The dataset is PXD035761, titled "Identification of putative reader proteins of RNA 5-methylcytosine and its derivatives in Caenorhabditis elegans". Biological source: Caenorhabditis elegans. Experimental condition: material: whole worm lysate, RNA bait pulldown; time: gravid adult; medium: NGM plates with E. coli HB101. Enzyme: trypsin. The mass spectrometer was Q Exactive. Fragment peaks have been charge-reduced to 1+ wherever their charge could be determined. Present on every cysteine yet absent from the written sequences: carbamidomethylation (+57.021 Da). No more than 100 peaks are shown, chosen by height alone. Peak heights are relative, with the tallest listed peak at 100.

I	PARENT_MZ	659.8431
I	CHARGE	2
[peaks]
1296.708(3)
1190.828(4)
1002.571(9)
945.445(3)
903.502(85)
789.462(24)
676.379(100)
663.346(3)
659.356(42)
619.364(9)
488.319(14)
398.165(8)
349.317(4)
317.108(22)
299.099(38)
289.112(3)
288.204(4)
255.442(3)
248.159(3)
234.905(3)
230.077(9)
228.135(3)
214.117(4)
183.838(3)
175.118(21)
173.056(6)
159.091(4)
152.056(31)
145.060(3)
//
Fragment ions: y1 at 175.118, y2 at 288.204, y4 at 488.319, y5 at 619.364, y6 at 676.379, y7 at 789.462, y8 at 903.502, y9 at 1002.571, b2 at 173.056, b3 at 230.077, b4 at 317.108, b4-H2O at 299.099, b5-H2O at 398.165, a2 at 145.060, a4 at 289.112, internal VN at 214.117, internal NL at 228.135
First choice: DGGSVNLGMTVIR
Probability correct: 0.99
Modified residues: none | Elemental formula: C54H95N17O19S | Monoisotopic mass: 1317.6711 Da | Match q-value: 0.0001 | Source protein: Probable small nuclear ribonucleoprotein G (snr-7, Q9N4G9) | Organism: Caenorhabditis elegans | Measured neutral mass: 1317.672 Da